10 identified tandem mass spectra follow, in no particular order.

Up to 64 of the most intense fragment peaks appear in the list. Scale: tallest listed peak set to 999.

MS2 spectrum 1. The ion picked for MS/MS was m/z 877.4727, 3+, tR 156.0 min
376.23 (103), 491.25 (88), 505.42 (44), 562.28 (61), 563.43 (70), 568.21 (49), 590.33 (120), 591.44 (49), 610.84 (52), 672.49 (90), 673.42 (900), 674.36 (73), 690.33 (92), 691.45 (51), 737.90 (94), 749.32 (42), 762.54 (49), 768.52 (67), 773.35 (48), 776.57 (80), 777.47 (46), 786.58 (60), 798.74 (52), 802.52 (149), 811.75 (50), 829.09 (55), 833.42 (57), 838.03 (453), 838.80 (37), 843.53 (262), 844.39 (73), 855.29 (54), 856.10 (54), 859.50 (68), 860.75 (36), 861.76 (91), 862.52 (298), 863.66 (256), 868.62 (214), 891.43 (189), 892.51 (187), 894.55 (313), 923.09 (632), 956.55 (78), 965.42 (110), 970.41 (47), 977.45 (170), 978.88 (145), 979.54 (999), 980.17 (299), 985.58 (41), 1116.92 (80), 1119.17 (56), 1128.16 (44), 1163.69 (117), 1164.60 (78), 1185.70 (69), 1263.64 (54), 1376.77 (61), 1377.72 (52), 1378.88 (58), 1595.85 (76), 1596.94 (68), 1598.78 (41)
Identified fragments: 376.23 -> y1 +K(+229.16), 673.42 -> y4 +PTV, 786.58 -> y5 +L, 843.53 -> y6 +G, 956.55 -> y7 +L, 773.35 -> b6, 563.43 -> b9++ +HTN, 737.90 -> b12++ +SFD, 802.52 -> b13++ +E, 838.03 -> b14++ +A, 894.55 -> b15++ +L, 923.09 -> b16++ +G, 979.54 -> b17++ +L, 1128.16 -> b20++ +PTV, 768.52 -> y5-H2O, 1163.69 -> y20-H2O++, 1119.17 -> b20-H2O++, 977.45 -> y16-H2O++ or y16-NH3++, 674.36 -> y4 13C, 844.39 -> y6 13C
Best candidate: (+229.16)-GGTQSLHTNSFDEALGLPTVK(+229.16)
Posterior probability: 99%
Calculated monoisotopic mass: 2629.4117 Da
Precursor mass error: -5.9 ppm
Source protein: Methylmalonyl-CoA mutase, mitochondrial (Mmut, D3ZKG1)
Protein positions: 463-483

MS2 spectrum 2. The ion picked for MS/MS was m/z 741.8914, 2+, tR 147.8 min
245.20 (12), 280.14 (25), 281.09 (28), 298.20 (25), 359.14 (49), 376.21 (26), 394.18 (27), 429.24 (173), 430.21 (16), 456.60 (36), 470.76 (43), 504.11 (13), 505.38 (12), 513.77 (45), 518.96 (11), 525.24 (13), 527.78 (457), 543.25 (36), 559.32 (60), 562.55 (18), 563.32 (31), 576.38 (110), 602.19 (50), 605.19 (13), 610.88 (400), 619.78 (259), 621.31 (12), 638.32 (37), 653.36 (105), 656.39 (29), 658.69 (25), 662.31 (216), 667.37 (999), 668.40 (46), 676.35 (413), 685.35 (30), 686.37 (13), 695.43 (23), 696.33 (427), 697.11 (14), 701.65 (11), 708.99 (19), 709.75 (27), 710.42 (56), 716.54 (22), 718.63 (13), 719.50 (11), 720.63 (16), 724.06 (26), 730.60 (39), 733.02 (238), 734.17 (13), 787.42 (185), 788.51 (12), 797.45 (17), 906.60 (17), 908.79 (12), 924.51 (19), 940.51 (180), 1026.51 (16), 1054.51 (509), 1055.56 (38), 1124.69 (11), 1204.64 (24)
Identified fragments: 245.20 -> y2 +IL, 429.24 -> y4 +PS, 543.25 -> y5 +N, 787.42 -> y7 +PF, 359.14 -> b1 +(+229.16)-E, 559.32 -> b3 +AE, 696.33 -> b4 +H, 940.51 -> b6 +PF, 470.76 -> b6++, 1054.51 -> b7 +N, 576.38 -> b8++ +P, 619.78 -> b9++ +S, 676.35 -> b10++ +I, 610.88 -> b9-H2O++, 667.37 -> b10-H2O++, 733.02 -> prec-H2O++, 788.51 -> y7 13C, 1055.56 -> b7 13C
Best candidate: (+229.16)-EAEHPFNPSIL
Posterior probability: 99%
Calculated monoisotopic mass: 1481.7717 Da
Precursor mass error: -2.3 ppm
Source protein: Cytochrome P450 2D26 (Cyp2d26, P10634)
Protein positions: 170-180

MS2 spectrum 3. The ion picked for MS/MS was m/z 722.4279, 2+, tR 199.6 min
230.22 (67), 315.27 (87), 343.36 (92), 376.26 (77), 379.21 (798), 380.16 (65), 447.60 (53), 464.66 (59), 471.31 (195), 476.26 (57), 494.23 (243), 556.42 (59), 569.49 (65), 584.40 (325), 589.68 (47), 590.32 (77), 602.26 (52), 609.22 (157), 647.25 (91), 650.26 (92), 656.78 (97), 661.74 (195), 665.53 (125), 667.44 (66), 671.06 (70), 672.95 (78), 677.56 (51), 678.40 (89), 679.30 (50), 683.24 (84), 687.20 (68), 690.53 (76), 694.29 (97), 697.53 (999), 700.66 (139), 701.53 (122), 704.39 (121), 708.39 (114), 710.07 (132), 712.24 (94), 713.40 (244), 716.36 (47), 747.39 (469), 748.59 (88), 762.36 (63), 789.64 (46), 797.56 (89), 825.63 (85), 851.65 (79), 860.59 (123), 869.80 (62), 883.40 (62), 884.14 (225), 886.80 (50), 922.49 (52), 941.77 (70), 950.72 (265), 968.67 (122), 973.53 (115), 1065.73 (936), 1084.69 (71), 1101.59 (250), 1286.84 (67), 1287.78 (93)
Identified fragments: 379.21 -> y3 +GFR, 494.23 -> y4 +N(+0.98), 650.26 -> y6 +GV, 747.39 -> y7 +P, 860.59 -> y8 +I, 973.53 -> y9 +L, 1101.59 -> y10 +Q, 343.36 -> b1 +(+229.16)-L, 471.31 -> b2 +Q, 584.40 -> b3 +L, 697.53 -> b4 +I, 851.65 -> b6 +PG, 950.72 -> b7 +V, 1065.73 -> b8 +N(+0.98), 476.26 -> y4-H2O, 1084.69 -> y10-NH3, 315.27 -> a1, 556.42 -> a3, 713.40 -> prec-H2O++, 380.16 -> y3 13C
Best candidate: (+229.16)-LQLIPGVN(+0.98)GFR
Posterior probability: 99%
Calculated monoisotopic mass: 1442.8448 Da
Precursor mass error: -2.5 ppm
Source protein: Kynureninase (Kynu, P70712)
Protein positions: 320-330

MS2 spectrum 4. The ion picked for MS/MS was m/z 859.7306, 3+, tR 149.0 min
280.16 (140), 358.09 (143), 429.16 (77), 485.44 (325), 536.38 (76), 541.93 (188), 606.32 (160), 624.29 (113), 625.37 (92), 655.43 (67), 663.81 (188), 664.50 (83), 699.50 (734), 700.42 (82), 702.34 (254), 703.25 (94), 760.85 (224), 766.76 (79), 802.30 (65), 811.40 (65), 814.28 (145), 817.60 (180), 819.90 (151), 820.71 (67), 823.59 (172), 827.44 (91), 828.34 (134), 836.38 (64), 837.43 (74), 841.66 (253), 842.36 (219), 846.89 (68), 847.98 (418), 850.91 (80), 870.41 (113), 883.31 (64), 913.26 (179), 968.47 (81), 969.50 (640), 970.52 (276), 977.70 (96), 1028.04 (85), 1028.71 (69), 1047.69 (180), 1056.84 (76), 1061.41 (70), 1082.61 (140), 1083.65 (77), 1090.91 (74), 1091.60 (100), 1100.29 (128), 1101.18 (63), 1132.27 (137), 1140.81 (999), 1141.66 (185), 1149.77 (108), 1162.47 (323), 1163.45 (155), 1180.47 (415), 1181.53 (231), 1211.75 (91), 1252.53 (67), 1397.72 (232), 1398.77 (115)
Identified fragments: 280.16 -> y2 +C(+57.02)T, 624.29 -> y6, 968.47 -> y9 +NTE, 1180.47 -> y11 +PD, 702.34 -> b4, 870.41 -> b6 +PA, 969.50 -> b7 +V, 485.44 -> b7++, 1082.61 -> b8 +L, 541.93 -> b8++, 1211.75 -> b9 +E, 1397.72 -> b11 +DA, 699.50 -> b11++, 913.26 -> b15++, 977.70 -> b16++ +E, 1028.04 -> b17++ +T, 1056.84 -> b18++ +G, 1100.29 -> b19++ +S, 1149.77 -> b20++ +V, 836.38 -> y8-H2O, 1047.69 -> b18-H2O++, 1090.91 -> b19-H2O++, 1140.81 -> b20-H2O++, 842.36 -> a6, 606.32 -> y6-H2O or b9++, 703.25 -> b4 13C, 970.52 -> b7 13C, 1083.65 -> b8 13C, 1181.53 -> y11 13C, 1398.77 -> b11 13C
Best candidate: (+229.16)-TENQPAVLEDAPDNTETGSVC(+57.02)T
Posterior probability: 90%
Calculated monoisotopic mass: 2576.1751 Da
Precursor mass error: -2.0 ppm
Source protein: Solute carrier family 23 member 1 (Slc23a1, Q9WTW7)
Protein positions: 581-602

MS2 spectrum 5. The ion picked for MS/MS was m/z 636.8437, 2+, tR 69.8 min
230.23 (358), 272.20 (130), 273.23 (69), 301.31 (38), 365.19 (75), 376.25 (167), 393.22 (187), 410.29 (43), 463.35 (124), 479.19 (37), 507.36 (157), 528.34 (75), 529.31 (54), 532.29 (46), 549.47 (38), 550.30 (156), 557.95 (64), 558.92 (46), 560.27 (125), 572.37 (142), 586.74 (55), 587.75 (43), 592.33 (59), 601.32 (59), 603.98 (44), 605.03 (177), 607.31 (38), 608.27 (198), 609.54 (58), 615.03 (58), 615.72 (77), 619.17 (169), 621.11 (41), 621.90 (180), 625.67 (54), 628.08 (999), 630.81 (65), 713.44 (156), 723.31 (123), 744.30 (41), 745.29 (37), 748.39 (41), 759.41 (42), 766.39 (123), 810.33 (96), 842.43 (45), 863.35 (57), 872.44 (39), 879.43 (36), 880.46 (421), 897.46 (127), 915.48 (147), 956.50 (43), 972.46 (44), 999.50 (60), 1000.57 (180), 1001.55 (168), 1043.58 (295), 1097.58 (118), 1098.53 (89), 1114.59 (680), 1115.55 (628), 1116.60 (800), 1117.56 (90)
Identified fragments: 376.25 -> y1 +K(+229.16), 463.35 -> y2 +S, 550.30 -> y3 +S, 713.44 -> y4 +Y, 842.43 -> y5 +E, 956.50 -> y6 +N, 560.27 -> b3 +(+229.16)-SNE, 723.31 -> b4 +Y, 810.33 -> b5 +S, 897.46 -> b6 +S, 879.43 -> b6-H2O, 880.46 -> b6-NH3, 628.08 -> prec-H2O++
Best candidate: (+229.16)-SNEYSSK(+229.16)
Posterior probability: 99%
Calculated monoisotopic mass: 1271.6763 Da
Precursor mass error: -2.7 ppm
Source protein: Four and a half LIM domains protein 2 (Fhl2, O35115)
Protein positions: 94-100

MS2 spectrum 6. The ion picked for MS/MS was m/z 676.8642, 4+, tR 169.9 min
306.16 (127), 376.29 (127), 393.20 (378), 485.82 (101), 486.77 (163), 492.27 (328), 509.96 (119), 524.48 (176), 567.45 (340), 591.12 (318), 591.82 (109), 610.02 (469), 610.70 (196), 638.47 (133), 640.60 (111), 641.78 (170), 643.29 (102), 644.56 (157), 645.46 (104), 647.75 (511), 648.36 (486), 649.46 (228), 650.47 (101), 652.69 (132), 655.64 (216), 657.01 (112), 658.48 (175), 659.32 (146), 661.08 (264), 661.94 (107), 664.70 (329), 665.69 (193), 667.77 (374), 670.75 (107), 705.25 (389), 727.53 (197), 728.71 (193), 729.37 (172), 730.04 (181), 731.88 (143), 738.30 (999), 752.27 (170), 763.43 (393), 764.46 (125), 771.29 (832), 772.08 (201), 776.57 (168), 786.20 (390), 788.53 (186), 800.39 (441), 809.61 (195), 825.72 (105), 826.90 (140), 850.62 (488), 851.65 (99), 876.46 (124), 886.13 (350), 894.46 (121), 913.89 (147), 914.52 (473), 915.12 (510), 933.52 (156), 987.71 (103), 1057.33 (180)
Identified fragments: 306.16 -> y2 +MR, 393.20 -> y3 +S, 492.27 -> y4 +V, 648.36 -> y6 +GV, 763.43 -> y7 +D, 876.46 -> y8 +I, 933.52 -> y9 +G, 567.45 -> y11++ +EA, 485.82 -> b6++, 729.37 -> b10++, 786.20 -> b11++ +I, 850.62 -> b12++ +E, 886.13 -> b13++ +A, 914.52 -> b14++ +G, 1057.33 -> b17++ +IDG, 649.46 -> y6 13C, 764.46 -> y7 13C
Best candidate: (+229.16)-GVGAVK(+229.16)ENDEIEAGIDGVVSMR isolated at M+1
Posterior probability: 99%
Calculated monoisotopic mass: 2702.4315 Da
Source protein: Oxaloacetate tautomerase FAHD1, mitochondrial (Fahd1, Q6AYQ8)
Protein positions: 192-213

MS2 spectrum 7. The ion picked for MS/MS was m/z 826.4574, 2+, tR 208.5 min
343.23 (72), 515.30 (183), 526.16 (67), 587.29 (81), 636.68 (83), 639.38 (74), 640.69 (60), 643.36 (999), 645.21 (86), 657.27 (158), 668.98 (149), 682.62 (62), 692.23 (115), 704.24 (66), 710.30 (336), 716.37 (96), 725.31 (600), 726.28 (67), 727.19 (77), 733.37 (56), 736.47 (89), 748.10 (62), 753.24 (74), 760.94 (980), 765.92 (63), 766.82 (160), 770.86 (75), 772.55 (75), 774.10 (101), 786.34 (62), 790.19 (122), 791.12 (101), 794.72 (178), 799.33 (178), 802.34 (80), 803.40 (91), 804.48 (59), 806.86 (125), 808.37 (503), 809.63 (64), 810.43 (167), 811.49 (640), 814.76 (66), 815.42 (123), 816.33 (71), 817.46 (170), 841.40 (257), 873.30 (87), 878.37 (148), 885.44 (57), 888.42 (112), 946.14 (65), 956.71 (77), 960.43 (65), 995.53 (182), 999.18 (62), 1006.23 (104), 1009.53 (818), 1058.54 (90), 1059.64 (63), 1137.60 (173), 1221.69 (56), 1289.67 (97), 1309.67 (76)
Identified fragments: 657.27 -> y6, 841.40 -> y8 +PS, 1009.53 -> y10 +PA, 1137.60 -> y11 +Q, 1309.67 -> y13 +TA, 343.23 -> b1 +(+229.16)-L, 515.30 -> b3 +TA, 643.36 -> b4 +Q, 811.49 -> b6 +PA, 995.53 -> b8 +PS, 1221.69 -> b10 +PE, 639.38 -> y6-H2O, 817.46 -> prec-H2O++
Best candidate: (+229.16)-LTAQPAPSPEDLAL
Posterior probability: 90%
Calculated monoisotopic mass: 1650.9031 Da
Precursor mass error: -1.8 ppm

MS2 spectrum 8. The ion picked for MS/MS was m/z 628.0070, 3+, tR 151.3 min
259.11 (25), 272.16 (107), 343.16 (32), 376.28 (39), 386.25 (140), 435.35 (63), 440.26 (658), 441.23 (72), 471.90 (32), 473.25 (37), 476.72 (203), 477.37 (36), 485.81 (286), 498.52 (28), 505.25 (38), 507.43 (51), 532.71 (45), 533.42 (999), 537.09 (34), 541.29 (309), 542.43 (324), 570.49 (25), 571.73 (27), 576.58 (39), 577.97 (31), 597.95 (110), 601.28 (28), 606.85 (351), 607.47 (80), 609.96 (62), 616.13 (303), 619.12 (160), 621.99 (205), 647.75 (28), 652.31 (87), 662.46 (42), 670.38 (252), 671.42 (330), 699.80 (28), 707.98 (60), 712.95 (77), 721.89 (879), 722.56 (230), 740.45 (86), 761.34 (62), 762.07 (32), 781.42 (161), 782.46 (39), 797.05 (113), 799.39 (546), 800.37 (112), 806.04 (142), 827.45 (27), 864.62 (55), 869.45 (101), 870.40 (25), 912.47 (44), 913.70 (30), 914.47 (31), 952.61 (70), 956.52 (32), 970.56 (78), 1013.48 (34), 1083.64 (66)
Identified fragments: 272.16 -> y2 +PR, 343.16 -> y3 +A, 440.26 -> y4 +P, 541.29 -> y5 +T, 670.38 -> y6 +E, 799.39 -> y7 +E, 912.47 -> y8 +L, 1013.48 -> y9 +T, 507.43 -> y9++, 571.73 -> y10++ +E, 386.25 -> b2 +(+229.16)-GV, 740.45 -> b6, 869.45 -> b7 +E, 970.56 -> b8 +T, 485.81 -> b8++, 1083.64 -> b9 +L, 542.43 -> b9++, 606.85 -> b10++ +E, 671.42 -> b11++ +E, 721.89 -> b12++ +T, 806.04 -> b14++ +PA, 652.31 -> y6-H2O, 781.42 -> y7-H2O, 476.72 -> b8-H2O++, 533.42 -> b9-H2O++, 597.95 -> b10-H2O++, 797.05 -> b14-H2O++, 259.11 -> a1, 621.99 -> prec-H2O+++, 441.23 -> y4 13C, 800.37 -> y7 13C, 870.40 -> b7 13C
Best candidate: (+229.16)-GVPSGLETLEETPAPR
Posterior probability: 99%
Calculated monoisotopic mass: 1881.0046 Da
Precursor mass error: -2.9 ppm
Source protein: Sulfotransferase 1A1 (Sult1a1, P17988)
Protein positions: 84-99

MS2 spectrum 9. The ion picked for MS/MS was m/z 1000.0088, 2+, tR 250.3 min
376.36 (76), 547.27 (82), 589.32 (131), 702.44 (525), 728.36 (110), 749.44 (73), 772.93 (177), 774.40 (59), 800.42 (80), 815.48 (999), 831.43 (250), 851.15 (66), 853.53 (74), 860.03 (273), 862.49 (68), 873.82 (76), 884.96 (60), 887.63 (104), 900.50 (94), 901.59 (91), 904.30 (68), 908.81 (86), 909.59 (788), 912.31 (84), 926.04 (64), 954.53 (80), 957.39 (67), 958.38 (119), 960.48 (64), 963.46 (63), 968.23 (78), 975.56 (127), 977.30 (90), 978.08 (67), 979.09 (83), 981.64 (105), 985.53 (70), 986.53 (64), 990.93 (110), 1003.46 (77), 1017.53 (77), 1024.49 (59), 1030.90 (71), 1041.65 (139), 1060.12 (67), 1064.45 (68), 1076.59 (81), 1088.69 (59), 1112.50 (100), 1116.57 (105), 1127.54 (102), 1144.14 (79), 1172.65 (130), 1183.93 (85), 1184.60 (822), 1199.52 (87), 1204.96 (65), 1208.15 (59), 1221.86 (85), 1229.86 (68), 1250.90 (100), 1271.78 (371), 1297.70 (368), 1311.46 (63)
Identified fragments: 728.36 -> y7, 958.38 -> y9 +MV, 1184.60 -> y11 +PE, 1297.70 -> y12 +L, 589.32 -> b3 +(+229.16)-DMI, 702.44 -> b4 +I, 815.48 -> b5 +L, 1041.65 -> b7 +PE, 1172.65 -> b8 +M, 1271.78 -> b9 +V, 990.93 -> prec-H2O++
Best candidate: (+229.16)-DMIILPEMVGSM(+15.99)VGVY
Posterior probability: 90%
Calculated monoisotopic mass: 1998.0079 Da
Precursor mass error: -2.4 ppm
Source protein: Small ribosomal subunit protein uS19 (Rps15, P62845)
Protein positions: 82-97

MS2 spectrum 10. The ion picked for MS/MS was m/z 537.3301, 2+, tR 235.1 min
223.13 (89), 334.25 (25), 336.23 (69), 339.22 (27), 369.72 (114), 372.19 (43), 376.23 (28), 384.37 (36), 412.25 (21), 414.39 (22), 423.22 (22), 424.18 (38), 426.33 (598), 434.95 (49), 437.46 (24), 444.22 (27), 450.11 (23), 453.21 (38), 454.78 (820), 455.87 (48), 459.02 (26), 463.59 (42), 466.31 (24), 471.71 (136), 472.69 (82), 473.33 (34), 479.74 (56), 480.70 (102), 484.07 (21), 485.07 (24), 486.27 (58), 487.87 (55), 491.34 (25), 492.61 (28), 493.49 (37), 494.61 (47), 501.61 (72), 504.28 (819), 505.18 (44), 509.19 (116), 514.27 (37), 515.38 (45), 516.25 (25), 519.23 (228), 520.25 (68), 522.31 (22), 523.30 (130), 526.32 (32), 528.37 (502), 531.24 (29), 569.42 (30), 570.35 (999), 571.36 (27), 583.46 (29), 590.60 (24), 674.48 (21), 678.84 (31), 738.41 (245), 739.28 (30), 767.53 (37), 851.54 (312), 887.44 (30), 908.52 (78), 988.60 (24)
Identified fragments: 223.13 -> y2 +GF, 336.23 -> y3 +L, 504.28 -> y5 +PA, 570.35 -> b4, 738.41 -> b6 +PA, 851.54 -> b7 +L, 908.52 -> b8 +G, 486.27 -> y5-H2O, 372.19 -> a2, 528.37 -> prec-H2O++, 505.18 -> y5 13C, 571.36 -> b4 13C, 739.28 -> b6 13C
Best candidate: (+229.16)-AVGIPALGF
Posterior probability: 99%
Calculated monoisotopic mass: 1072.6484 Da
Precursor mass error: -2.5 ppm

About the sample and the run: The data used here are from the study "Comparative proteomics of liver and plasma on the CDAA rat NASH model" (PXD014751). The specimen is from Rattus norvegicus. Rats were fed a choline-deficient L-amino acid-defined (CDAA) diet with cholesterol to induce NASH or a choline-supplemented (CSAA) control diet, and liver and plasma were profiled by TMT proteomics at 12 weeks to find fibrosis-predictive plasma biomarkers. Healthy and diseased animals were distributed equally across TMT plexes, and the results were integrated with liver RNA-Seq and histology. Recorded for this sample: strain: Han Wistar (RjHan:WI); time: 12 weeks on diet; diet: CDAA and CSAA animals mixed in one TMT plex. Enzymatic digestion was performed using trypsin. Note that the data were acquired on Orbitrap Fusion Lumos with CID fragmentation. Low-resolution MS/MS; allow 0.5 m/z on fragment masses.